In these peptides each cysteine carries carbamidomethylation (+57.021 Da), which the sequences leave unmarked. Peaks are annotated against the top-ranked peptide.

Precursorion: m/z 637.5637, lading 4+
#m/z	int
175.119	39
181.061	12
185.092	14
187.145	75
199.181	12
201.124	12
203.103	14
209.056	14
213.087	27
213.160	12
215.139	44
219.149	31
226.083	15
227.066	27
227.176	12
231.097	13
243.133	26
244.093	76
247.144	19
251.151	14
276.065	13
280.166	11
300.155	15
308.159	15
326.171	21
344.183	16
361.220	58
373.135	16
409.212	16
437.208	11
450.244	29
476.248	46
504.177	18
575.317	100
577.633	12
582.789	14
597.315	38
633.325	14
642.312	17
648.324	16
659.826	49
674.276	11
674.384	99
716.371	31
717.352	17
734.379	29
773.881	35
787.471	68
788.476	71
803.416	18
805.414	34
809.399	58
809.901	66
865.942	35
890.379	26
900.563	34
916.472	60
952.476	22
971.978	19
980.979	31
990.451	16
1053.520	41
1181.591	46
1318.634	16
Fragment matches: 175.119 = y1, 450.244 = y3, 597.315 = y4, 734.379 = y5, 805.414 = y6, 952.476 = y7, 1053.520 = y8, 1181.591 = y9, 1318.634 = y10, 659.826 = y10(2+), 716.371 = y11(2+), 773.881 = y12(2+), 809.399 = y13(2+), 865.942 = y14(2+), 577.633 = y14(3+), 916.472 = y15(2+), 980.979 = y16(2+), 244.093 = b2, 373.135 = b3, 717.352 = y5-NH3, 582.789 = y9-NH3(2+), 971.978 = y16-H2O(2+), 226.083 = b2-H2O, 227.066 = b2-NH3, 187.145 = int. TL-CO, 203.103 = int. ET-CO, 213.087 = int. ET-H2O, 215.139 = int. TL, 231.097 = int. ET, 243.133 = int. LE, 251.151 = int. LH, 300.155 = int. LAD, 326.171 = int. ETL-H2O, 344.183 = int. ETL, 809.901 = y13(2+) isotope
Best candidate: DQETLETLADLHQTFAHFFQR (high, 99%)
Mods: none
Precursor mass error: +2.6 ppm
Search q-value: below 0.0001
Precursor neutral mass: 2546.226 Da
Further peaks fit a co-eluting peptide: FVCDLDASVLLVVDSVR (3+, m/z 636.34): 247.144 = b2, 361.220 = y3, 476.248 = y4, 575.317 = y5, 674.384 = y6, 787.471 = y7

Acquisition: Apparently 1 µg total protein injected on a Q Exactive with a 12 cm column at room temperature; acetic acid may have been used in extraction. Digestion enzyme: trypsin. Fragmentation = HCD.